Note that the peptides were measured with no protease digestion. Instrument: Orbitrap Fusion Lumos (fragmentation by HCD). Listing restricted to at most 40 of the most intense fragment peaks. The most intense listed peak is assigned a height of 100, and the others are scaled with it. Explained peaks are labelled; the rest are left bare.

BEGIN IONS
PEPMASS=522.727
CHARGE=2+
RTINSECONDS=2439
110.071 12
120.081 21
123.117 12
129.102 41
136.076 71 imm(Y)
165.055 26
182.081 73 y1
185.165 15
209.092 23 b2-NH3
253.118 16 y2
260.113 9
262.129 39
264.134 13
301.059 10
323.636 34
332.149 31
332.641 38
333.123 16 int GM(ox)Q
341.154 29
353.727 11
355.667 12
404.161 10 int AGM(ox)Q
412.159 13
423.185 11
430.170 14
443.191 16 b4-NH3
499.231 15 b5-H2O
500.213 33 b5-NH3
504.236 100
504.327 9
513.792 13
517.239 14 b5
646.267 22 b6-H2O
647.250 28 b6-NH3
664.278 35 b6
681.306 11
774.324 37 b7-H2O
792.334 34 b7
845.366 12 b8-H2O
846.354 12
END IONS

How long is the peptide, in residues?
9 residues long.

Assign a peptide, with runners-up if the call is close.
QPYAGM(ox)QAY
Assignment confidence: near certain, 99%
Next best: nothing close